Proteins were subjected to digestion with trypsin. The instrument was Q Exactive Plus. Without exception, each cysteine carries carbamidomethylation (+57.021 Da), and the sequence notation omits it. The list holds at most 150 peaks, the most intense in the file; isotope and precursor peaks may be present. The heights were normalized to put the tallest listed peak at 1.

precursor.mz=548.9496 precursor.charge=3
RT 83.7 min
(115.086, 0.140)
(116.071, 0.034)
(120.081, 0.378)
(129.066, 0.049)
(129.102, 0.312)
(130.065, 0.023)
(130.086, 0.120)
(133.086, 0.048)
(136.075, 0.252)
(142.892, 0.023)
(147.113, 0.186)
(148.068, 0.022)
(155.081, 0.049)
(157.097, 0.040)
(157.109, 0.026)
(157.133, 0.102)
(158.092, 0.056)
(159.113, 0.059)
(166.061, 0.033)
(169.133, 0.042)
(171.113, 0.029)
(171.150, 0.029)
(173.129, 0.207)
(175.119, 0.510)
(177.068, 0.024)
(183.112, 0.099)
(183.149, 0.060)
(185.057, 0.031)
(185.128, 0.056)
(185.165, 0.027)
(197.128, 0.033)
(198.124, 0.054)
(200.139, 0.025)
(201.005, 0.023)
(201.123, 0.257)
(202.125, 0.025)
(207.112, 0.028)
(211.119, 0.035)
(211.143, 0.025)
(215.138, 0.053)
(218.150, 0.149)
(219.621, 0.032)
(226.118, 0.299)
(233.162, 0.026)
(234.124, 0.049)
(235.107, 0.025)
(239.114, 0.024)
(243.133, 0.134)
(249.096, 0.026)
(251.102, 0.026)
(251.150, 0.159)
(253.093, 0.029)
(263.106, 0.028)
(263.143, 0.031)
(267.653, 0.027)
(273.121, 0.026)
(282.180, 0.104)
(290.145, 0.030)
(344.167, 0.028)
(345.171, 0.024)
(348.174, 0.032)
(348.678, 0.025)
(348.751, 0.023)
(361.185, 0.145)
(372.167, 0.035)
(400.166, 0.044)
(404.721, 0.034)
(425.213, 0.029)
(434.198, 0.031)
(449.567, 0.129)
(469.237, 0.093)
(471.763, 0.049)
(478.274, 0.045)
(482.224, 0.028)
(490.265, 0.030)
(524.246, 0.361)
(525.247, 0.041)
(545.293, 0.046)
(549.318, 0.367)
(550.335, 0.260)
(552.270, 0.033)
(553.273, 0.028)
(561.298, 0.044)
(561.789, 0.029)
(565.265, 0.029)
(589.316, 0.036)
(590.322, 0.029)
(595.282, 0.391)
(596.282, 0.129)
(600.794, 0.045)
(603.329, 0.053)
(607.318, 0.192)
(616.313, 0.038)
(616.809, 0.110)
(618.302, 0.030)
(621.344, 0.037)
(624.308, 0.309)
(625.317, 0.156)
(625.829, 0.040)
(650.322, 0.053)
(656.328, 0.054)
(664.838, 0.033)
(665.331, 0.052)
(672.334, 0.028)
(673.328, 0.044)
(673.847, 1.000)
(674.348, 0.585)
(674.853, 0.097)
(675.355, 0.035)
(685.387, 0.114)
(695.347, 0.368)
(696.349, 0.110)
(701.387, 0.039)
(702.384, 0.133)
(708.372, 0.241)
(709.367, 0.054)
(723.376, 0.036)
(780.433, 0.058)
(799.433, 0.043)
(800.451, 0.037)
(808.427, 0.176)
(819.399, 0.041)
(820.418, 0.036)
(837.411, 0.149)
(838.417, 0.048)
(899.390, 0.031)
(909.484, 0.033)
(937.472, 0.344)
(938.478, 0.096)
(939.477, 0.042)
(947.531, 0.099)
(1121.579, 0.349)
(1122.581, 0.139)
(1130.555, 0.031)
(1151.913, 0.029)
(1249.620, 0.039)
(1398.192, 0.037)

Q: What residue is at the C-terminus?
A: Arginine (R)

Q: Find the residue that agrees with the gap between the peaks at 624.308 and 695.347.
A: Peak-to-peak difference 71.039; matches alanine (A), residue mass 71.037.

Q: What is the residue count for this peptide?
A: The peptide has 15 residues.

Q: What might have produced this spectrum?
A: ARPPSDALELAYADR (99%)

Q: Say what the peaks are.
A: immonium Y = 136.075 | y1-H2O+ = 157.109 | y1-NH3+ = 158.092 | y1+ = 175.119 | b2-NH3+ = 211.119 | y2-NH3+ = 273.121 | y2+ = 290.145 | b7++ = 348.174 | b7++ isotope = 348.678 | y3+ = 361.185 | b8++ = 404.721 | b9++ = 469.237 | y4+ = 524.246 | y4+ isotope = 525.247 | b11++ = 561.298 | y5+ = 595.282 | y5+ isotope = 596.282 | b6+ = 624.308 | b6+ isotope = 625.317 | b7+ = 695.347 | b7+ isotope = 696.349 | y6+ = 708.372 | a8+ = 780.433 | b8+ = 808.427 | y7-H2O+ = 819.399 | y7+ = 837.411 | y7+ isotope = 838.417 | b9+ = 937.472 | b9+ isotope = 938.478 | b9+ 2nd isotope = 939.477 | b11+ = 1121.579 | b11+ isotope = 1122.581